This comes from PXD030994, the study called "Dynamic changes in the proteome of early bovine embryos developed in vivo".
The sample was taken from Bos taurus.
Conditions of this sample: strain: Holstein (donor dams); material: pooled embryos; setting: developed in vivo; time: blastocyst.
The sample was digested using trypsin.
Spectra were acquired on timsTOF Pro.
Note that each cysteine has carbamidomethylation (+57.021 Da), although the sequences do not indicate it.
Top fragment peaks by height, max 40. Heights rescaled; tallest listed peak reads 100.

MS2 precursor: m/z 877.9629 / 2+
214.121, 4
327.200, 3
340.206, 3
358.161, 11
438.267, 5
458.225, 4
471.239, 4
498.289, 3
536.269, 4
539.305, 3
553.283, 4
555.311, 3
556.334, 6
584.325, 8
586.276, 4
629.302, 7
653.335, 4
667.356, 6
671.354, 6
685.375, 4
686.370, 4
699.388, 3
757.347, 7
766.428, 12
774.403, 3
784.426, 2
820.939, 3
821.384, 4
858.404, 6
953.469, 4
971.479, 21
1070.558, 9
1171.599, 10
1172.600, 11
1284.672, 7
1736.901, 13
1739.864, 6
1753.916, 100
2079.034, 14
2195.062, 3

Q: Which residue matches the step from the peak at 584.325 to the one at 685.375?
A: Observed 101.050, residue mass 101.048, matched to threonine (T).

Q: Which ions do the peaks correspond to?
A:
358.16  b3
471.24  b4
556.33  a5
584.33  b5
629.30  y5
667.36  b6-H2O
685.38  b6
699.39  y12^2
757.35  y6
766.43  b7-H2O
784.43  b7
858.40  y7
953.47  y8-H2O
971.48  y8
1070.56  y9
1171.60  y10
1172.60  y10 M+1
1284.67  y11

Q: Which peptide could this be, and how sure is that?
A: LEDLLTVLTQTESHR - 0.99

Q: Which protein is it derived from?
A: V-type proton ATPase subunit a (ATP6V0A4, E1BGJ7), residues 267 to 281.